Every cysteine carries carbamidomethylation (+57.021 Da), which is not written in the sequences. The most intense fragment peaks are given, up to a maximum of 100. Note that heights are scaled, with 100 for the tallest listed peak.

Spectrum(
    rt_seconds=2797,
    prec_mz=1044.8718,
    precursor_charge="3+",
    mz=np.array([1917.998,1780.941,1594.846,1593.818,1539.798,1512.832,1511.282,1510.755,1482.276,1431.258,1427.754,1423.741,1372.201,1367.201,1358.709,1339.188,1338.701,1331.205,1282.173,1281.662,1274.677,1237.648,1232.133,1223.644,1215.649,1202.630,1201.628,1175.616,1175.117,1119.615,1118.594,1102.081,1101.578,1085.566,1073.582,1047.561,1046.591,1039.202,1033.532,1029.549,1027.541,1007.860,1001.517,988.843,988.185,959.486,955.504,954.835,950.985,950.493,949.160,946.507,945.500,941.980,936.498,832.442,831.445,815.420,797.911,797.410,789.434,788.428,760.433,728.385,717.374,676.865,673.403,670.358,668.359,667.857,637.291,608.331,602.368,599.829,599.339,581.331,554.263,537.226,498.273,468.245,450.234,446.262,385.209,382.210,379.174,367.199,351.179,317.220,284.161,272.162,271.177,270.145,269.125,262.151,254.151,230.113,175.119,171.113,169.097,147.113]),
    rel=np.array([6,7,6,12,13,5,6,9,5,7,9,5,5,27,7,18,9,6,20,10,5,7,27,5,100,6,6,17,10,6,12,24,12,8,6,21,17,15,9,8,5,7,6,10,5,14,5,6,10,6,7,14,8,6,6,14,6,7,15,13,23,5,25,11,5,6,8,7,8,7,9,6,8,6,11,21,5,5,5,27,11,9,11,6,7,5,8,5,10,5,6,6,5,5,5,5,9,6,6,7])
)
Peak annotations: 175.12 y1, 262.15 y2, 602.37 y6, 673.40 y7, 760.43 y8, 946.51 y9, 1047.56 y10, 1118.59 y11, 1215.65 y12, 608.33 y12²⁺, 676.87 y13²⁺, 1593.82 y16, 797.41 y16²⁺, 1101.58 y22²⁺, 1175.12 y23²⁺, 1232.13 y24²⁺, 1281.66 y25²⁺, 1338.70 y26²⁺, 1367.20 y27²⁺, 1431.26 y28²⁺, 171.11 b2, 272.16 b3, 670.36 b7, 1201.63 b12, 1539.80 b15, 1780.94 b18, 1918.00 b19, 959.49 b19²⁺, 1029.55 y10-H2O, 667.86 y13-H2O²⁺, 1223.64 y24-NH3²⁺, 1358.71 y27-NH3²⁺, 254.15 b3-H2O, 382.21 b4-H2O, 554.26 b6-NH3, 950.49 b19-H2O²⁺, 950.99 b19-NH3²⁺, 1039.20 prec-NH3³⁺, 169.10 int(PA), 230.11 int(TQ), 270.15 int(PAT), 379.17 int(PGSH), 668.36 y13-H2O²⁺+i, 797.91 y16²⁺+i, 1102.08 y22²⁺+i, 1175.62 y23²⁺+i, 1202.63 b12+i, 1282.17 y25²⁺+i
Shortlist: {"IGTQGNVNFGGRPQLPGSHPATWSAGGIISR": "99%"}
Mods: none
Chemical formula: C137H214N44O41
Calculated mass: 3131.6013 Da
Precursor error: -2.5 ppm
Source protein: Tyrosine-protein kinase SYK (SYK, P43405)
Position in protein: 262-292
Protein's organism: Homo sapiens
Measured neutral mass: 3131.594 Da

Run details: The sample comes from Homo sapiens. Digestion enzyme: trypsin. Fragmentation method: HCD.